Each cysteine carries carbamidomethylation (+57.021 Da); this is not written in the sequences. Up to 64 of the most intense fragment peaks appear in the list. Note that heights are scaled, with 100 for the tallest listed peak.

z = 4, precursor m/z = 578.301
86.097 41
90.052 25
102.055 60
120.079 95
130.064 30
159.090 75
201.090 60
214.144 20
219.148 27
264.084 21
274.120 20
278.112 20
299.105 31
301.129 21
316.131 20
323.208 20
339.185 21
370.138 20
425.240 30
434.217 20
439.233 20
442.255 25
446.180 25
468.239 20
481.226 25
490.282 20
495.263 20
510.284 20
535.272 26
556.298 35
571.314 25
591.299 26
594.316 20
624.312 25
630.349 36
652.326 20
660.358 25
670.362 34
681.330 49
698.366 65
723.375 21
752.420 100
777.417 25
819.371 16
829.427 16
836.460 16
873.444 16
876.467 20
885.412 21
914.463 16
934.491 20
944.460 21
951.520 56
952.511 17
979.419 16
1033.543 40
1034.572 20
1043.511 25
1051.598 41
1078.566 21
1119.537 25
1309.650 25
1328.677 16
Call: HTEILEILEIPQLMDTCVR
Confidence in the match: strong, 90%
Mods: only the fixed ones
Monoisotopic mass: 2309.1759 Da
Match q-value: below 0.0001
Source protein: Conserved oligomeric Golgi complex subunit 8 (COG8, Q96MW5)
Position in protein: 149-167
Taxon: Homo sapiens
Residues the ladder does not order: H1-L5, P11-D15, C17-R19
Explained peaks:
- imm. L/I, 86.10
- imm. E, 102.06
- y3, 434.22
- y4, 535.27
- b5, 594.32
- y11(2+), 681.33
- b6, 723.38
- b7, 836.46
- b9, 1078.57
- y9, 1119.54

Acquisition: Species: Homo sapiens. Digestion of the proteins employed trypsin. Instrument for these spectra: TripleTOF 5600.